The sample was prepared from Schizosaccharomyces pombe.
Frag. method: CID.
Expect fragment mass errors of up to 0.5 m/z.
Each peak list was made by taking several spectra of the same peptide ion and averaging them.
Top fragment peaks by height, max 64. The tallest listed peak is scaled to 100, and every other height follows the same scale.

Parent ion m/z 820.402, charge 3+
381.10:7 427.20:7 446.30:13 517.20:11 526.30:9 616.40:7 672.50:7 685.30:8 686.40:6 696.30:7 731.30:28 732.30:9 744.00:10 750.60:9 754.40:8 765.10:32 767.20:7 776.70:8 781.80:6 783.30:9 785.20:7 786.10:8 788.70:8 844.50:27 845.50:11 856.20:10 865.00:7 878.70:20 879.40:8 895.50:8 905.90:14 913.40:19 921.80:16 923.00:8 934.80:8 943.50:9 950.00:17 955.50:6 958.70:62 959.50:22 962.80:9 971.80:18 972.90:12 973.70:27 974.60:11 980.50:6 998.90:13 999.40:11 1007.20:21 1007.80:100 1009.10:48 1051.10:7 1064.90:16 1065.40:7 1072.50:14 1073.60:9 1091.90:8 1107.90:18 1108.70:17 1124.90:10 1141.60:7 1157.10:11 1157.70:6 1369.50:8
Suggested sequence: EDSIVC[Carbamidomethyl]NIGHFDVEIDVAWLK
Chance of being right: 99%
Chemical formula: C110H167N27O35S
Share of listed intensity explained: 54%
Order not fixed by the main ion series: E1-D2, N7-I8, G9-D12, W19-K21
Labelled peaks:
1007.80 → b18^2 or y17^2
958.70 → y16^2
765.10 → y13^2
731.30 → y6
973.70 → y8
844.50 → y7
878.70 → y15^2
913.40 → b8-H2O or b16-H2O^2
1107.90 → y19^2
1064.90 → y18^2
1072.50 → y9
446.30 → y3
845.50 → y7 isotope
974.60 → y8 isotope
517.20 → y4
744.00 → b13^2
526.30 → b5-H2O
1073.60 → y9 isotope
732.30 → y6 isotope
685.30 → b12-H2O^2
1369.50 → b12-H2O
865.00 → b15^2
616.40 → y5
672.50 → y17^3
427.20 → b4-H2O
955.50 → y8-H2O